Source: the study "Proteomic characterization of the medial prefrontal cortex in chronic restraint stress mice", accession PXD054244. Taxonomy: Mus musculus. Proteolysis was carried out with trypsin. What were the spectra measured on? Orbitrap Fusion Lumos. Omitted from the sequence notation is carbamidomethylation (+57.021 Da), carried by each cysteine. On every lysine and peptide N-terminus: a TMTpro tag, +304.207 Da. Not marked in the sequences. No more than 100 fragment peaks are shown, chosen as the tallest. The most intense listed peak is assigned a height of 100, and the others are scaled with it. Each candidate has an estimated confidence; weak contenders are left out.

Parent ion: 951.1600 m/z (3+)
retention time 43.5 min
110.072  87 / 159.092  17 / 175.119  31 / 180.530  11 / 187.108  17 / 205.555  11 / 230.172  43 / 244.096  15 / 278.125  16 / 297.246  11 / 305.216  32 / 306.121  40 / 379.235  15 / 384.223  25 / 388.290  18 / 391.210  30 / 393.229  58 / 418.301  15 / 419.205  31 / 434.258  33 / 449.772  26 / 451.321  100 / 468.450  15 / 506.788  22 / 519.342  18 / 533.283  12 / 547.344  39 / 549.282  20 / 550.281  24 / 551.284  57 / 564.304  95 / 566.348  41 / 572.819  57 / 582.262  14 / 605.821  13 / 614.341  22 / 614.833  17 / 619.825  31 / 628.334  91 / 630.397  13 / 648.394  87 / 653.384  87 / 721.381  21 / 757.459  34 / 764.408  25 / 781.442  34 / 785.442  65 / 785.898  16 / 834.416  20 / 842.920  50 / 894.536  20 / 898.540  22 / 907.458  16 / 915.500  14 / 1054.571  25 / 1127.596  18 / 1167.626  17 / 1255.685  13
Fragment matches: {"y1": 451.321, "y2": 566.348, "y3": 653.384, "y4": 781.442, "y5": 894.536, "y6": 1054.571, "y7": 1167.626, "b1": 434.258, "b2": 547.344, "b3": 648.394, "b4": 785.442, "b4(2+)": 393.229, "b5": 898.540, "b5(2+)": 449.772, "b6(2+)": 506.788, "b7": 1127.596, "b7(2+)": 564.304, "b8": 1255.685, "b8(2+)": 628.334, "b9(2+)": 721.381, "b11(2+)": 842.920, "y4-17": 764.408, "b4-18(2+)": 384.223, "b8-17(2+)": 619.825, "b11-17(2+)": 834.416, "a2": 519.342, "a4": 757.459, "DQ internal": 244.096, "imm(H)": 110.072, "imm(W)": 159.092, "cleaved tag": 305.216}
Match: EITHLNDQWQDLCLQSDK (prob. 99%)
Mods: only the fixed ones; Error: +4.0 ppm; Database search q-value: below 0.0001; Source protein: Nesprin-1 (Syne1, Q6ZWR6); Position in protein: 4208-4225; Taxon: Mus musculus; Precursor neutral mass: 2850.458 Da; Order taken from the database: Q10-D11